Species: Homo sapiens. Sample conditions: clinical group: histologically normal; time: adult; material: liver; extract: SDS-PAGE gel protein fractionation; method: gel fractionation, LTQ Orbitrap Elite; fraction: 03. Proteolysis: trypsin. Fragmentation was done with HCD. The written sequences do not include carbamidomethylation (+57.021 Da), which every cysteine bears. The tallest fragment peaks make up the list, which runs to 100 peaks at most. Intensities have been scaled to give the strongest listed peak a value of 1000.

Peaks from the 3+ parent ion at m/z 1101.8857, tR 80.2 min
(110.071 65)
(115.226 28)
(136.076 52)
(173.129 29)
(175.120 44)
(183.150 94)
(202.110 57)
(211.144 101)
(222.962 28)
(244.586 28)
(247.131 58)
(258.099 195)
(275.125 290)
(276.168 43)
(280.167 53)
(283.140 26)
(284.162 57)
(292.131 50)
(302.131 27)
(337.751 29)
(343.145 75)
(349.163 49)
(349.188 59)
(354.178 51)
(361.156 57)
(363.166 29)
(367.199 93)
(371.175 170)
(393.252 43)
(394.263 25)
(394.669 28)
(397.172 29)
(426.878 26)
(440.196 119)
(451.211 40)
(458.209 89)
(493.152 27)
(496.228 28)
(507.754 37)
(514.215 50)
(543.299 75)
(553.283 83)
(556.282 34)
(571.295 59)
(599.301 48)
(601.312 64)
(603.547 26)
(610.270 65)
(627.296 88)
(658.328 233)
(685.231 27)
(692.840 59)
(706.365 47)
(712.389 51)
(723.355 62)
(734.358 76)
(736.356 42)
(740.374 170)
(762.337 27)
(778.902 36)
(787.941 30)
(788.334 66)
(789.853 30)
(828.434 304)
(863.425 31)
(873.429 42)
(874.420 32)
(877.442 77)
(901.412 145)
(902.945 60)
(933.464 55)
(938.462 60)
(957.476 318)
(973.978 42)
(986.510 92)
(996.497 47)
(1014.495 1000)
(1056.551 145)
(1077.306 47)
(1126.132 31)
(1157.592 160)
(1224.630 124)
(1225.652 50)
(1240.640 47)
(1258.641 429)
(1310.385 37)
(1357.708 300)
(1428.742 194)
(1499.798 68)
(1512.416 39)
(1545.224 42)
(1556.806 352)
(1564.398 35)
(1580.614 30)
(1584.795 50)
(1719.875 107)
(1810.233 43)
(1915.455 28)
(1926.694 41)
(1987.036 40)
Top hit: HHPANACLIPICSLYGAAVTTVEGIGSTHTR (firm, 99%)
Modified residues: only the fixed ones
Chemical formula: C142H227N43O44S2
Monoisotopic mass: 3302.6289 Da
Mass error: +1.9 ppm
Explained intensity: 72%
Bonds covered: 22 of 30
Organism: Homo sapiens
Neutral mass: 3302.635 Da
Assigned peaks: 110.071 Imm-H; 136.076 Imm-Y; 175.120 y1; 183.150 internal IP-28; 211.144 internal IP; 247.131 a2; 275.125 b2; 276.168 y2; 283.140 internal PAN; 292.131 internal YGA; 343.145 internal ICS-18; 354.178 internal PANA; 361.156 internal ICS; 363.166 internal YGAA; 371.175 internal PIC; 394.669 b7^2; 451.211 b8^2; 458.209 internal PICS; 507.754 b9^2; 556.282 b10^2; 571.295 internal PICSL; 601.312 y5; 627.296 internal PANACL; 658.328 y6; 692.840 b12^2; 706.365 y14-17^2; 734.358 internal PICSLY; 736.356 b13^2; 778.902 y16^2; 788.334 b7; 828.434 y8; 874.420 b15^2; 901.412 b8; 902.945 b16^2; 938.462 b17^2; 957.476 y9; 973.978 b18^2; 986.510 a9; 996.497 b9-18; 1014.495 b9; 1056.551 y10; 1157.592 y11; 1224.630 b11; 1240.640 y12-18; 1258.641 y12; 1357.708 y13; 1428.742 y14; 1499.798 y15; 1556.806 y16; 1584.795 b14; 1719.875 y17